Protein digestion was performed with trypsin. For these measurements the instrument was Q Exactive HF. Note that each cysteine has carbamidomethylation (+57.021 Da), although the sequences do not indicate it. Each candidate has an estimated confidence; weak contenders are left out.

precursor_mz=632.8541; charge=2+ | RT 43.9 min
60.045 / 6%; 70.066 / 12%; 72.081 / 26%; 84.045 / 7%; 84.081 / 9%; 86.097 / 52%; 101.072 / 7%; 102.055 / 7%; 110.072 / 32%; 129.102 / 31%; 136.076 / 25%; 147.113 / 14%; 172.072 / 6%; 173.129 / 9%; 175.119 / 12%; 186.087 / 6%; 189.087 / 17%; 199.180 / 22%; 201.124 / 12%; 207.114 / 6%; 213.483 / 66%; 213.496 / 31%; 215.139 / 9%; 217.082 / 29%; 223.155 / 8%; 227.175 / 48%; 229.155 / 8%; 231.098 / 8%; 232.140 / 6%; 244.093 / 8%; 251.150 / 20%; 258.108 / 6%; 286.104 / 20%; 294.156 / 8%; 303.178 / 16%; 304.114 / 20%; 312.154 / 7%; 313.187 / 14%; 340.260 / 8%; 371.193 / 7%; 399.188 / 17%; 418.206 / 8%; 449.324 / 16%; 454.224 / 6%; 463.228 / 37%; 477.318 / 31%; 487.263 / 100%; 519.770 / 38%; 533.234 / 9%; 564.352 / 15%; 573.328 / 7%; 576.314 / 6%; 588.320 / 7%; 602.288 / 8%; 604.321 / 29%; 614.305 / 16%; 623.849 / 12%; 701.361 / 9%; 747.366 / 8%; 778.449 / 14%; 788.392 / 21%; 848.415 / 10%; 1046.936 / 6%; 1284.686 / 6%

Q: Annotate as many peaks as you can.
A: y1 (175.119); y2 (232.140); y5 (487.263); y6 (602.288); y7 (701.361); y8 (788.392); y9^2+ (463.228); y10^2+ (519.770); y11^2+ (576.314); b2 (227.175); b3 (340.260); b4 (477.318); b5 (564.352); b7 (778.449); y9-H2O^2+ (454.224); a2 (199.180); a4 (449.324); precursor-H2O^2+ (623.849); internal-LH-CO (223.155); internal-LH (251.150); internal-VDP (312.154); internal-SVDP (399.188); immonium S (60.045); immonium P (70.066); immonium V (72.081); immonium L/I (86.097); immonium H (110.072)

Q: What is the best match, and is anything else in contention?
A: IILHSVDPASGR
Probability correct: 99%
Could also be: -